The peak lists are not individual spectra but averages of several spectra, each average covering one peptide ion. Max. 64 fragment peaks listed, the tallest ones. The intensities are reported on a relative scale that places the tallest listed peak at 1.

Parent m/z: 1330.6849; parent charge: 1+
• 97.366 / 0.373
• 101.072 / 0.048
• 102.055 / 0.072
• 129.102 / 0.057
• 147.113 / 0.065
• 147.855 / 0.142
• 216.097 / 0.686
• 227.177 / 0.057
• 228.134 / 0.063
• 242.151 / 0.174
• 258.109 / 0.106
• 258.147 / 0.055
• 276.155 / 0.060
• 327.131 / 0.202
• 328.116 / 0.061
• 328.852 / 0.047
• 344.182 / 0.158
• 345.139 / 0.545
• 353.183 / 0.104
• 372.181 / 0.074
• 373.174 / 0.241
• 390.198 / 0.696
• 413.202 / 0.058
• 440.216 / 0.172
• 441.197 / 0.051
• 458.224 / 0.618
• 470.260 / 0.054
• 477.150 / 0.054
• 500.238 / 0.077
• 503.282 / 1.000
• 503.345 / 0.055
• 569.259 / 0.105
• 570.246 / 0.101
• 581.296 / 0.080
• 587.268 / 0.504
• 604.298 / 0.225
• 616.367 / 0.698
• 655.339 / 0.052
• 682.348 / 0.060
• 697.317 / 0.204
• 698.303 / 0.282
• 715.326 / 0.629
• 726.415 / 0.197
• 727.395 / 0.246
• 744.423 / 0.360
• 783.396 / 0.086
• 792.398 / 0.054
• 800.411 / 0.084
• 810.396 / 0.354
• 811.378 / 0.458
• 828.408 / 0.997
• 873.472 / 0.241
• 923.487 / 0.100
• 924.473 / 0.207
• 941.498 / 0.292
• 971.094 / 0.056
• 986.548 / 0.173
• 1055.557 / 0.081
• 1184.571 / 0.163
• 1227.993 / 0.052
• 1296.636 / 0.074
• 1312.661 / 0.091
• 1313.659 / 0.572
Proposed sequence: NTELEQLINEK [99%]
PTMs: none
Molecular formula: C56H95N15O22
Monoisotopic mass: 1329.6776 Da
Share of listed intensity explained: 83%
From protein: GTP cyclohydrolase 1 type 2 homolog (ybgI, P0AFP6)
Residues: 3-13
Peak labels: y1 (147.113), y2 (276.155), y3 (390.198), y4 (503.282), y5 (616.367), y6 (744.423), y7 (873.472), y8 (986.548), b2 (216.097), b3 (345.139), b4 (458.224), b5 (587.268), b6 (715.326), b7 (828.408), b8 (941.498), b10 (1184.571), y1-H2O (129.102), y2-H2O (258.147), y3-H2O (372.181), y6-H2O (726.415), y6-NH3 (727.395), b5-H2O (569.259), b5-NH3 (570.246), b6-H2O (697.317), b6-NH3 (698.303), b7-H2O (810.396), b7-NH3 (811.378), b8-H2O (923.487), b8-NH3 (924.473), a7 (800.411), prec-H2O (1312.661), prec-NH3 (1313.659), int. LI (227.177), int. IN (228.134), int. QL (242.151), int. EQ (258.109), int. TEL (344.182), int. LINE (470.260), int. ELEQ (500.238), immonium Q (101.072), immonium E (102.055)

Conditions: The sample under study is from Escherichia coli. MS2 fragmentation method: HCD.